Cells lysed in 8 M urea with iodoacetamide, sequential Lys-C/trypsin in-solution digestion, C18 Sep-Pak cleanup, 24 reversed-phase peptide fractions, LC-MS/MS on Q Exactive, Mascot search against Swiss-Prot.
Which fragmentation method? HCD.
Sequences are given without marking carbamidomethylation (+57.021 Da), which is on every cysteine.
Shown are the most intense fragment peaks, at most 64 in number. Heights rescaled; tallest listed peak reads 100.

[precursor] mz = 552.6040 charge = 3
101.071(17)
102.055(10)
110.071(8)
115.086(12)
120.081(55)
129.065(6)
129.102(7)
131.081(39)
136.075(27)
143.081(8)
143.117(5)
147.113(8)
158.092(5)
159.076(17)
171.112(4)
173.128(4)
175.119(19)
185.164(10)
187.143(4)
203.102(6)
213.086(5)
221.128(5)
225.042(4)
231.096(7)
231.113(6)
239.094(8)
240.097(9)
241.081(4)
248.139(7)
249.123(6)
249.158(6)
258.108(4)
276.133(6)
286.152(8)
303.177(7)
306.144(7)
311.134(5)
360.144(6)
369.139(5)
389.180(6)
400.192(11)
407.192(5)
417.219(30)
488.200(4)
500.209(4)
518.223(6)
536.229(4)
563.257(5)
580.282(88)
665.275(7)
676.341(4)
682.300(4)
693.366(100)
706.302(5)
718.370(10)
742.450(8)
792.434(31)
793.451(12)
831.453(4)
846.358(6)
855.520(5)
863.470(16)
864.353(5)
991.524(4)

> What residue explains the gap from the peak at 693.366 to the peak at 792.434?
Observed 99.068, residue mass 99.068, matched to valine (V).

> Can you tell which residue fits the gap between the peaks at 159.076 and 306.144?
The separation is 147.068, consistent with phenylalanine (F) at residue mass 147.068.

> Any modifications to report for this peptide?
No, none.

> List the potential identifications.
SAFTEEQAVLYNQR
Estimated confidence: near certain

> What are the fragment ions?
[(175.119, "y1 +R"), (303.177, "y2 +Q"), (417.219, "y3 +N"), (580.282, "y4 +Y"), (693.366, "y5 +L"), (792.434, "y6 +V"), (863.470, "y7 +A"), (991.524, "y8 +Q"), (159.076, "b2 +SA"), (306.144, "b3 +F"), (407.192, "b4 +T"), (536.229, "b5 +E"), (665.275, "b6 +E"), (158.092, "y1-NH3"), (286.152, "y2-NH3"), (400.192, "y3-NH3"), (563.257, "y4-NH3"), (676.341, "y5-NH3"), (389.180, "b4-H2O"), (518.223, "b5-H2O"), (846.358, "b8-H2O"), (131.081, "a2"), (143.117, "internal AV-CO"), (171.112, "internal AV"), (203.102, "internal TE-CO"), (213.086, "internal TE-H2O"), (221.128, "internal FT-CO"), (231.096, "internal TE"), (231.113, "internal FT-H2O"), (240.097, "internal EQ-H2O"), (249.123, "internal FT"), (258.108, "internal EQ"), (488.200, "internal TEEQ"), (101.071, "imm Q"), (102.055, "imm E"), (120.081, "imm F"), (136.075, "imm Y")]

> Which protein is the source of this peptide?
Signal recognition particle subunit SRP68 (SRP68, Q9UHB9), residues 223 to 236.